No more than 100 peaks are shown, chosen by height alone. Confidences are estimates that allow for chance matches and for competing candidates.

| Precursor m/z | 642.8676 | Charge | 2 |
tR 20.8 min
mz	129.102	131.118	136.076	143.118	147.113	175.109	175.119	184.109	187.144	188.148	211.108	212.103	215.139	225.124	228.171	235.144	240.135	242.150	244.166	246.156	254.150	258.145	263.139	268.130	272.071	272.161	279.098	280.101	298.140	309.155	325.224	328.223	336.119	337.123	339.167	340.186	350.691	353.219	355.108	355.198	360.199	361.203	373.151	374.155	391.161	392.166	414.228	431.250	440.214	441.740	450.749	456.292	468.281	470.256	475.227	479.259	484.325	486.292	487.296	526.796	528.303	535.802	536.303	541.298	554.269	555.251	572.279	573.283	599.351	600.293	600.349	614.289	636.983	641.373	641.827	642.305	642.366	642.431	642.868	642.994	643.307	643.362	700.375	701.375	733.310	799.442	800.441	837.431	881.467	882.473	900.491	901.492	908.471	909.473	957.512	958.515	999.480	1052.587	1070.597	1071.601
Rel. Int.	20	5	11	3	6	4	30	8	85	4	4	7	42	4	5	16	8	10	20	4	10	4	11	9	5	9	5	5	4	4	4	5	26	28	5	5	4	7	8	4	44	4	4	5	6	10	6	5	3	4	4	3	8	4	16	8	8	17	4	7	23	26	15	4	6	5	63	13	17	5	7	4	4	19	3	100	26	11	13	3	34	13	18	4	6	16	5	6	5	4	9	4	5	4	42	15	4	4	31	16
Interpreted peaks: y1 = 175.119 | a2 = 187.144 | a2 isotope = 188.148 | b2 = 215.139 | int(VK) = 228.171 | int(GTV-H2O) = 240.135 | int(LGT-H2O) = 254.150 | int(GTV) = 258.145 | int(LGT) = 272.161 | int(VKP) = 325.224 | b3 = 328.223 | y6++ = 350.691 | y3 = 360.199 | y3 isotope = 361.203 | y8-H2O++ = 441.740 | y8++ = 450.749 | b5-H2O = 468.281 | y9-H2O++ = 470.256 | y4 = 475.227 | y9++ = 479.259 | b5 = 486.292 | b5 isotope = 487.296 | y10-H2O++ = 526.796 | y10++ = 535.802 | y10++ isotope = 536.303 | y5-NH3 = 555.251 | y5 = 572.279 | y5 isotope = 573.283 | precursor++ = 642.868 | y6 = 700.375 | y6 isotope = 701.375 | y7 = 799.442 | y7 isotope = 800.441 | y8 = 900.491 | y8 isotope = 901.492 | y9 = 957.512 | y9 isotope = 958.515 | y10-H2O = 1052.587 | y10 = 1070.597 | y10 isotope = 1071.601
First choice: TILGTVKPN(deam)ANR (about even); or TILGTVKPNAN(deam)R (about even)
Same sequence; the site is what is uncertain.
From protein: Galectin-3 (LGALS3, P17931)
Protein's organism: Homo sapiens
Neutral mass: 1283.721 Da

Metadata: The sample is from Homo sapiens. Sample details: clinical group: histologically normal; time: adult; material: monocytes; extract: basic reversed-phase peptide fractionation; method: basic reversed-phase fractionation, LTQ Orbitrap Elite; fraction: 12. The fragments were produced by HCD.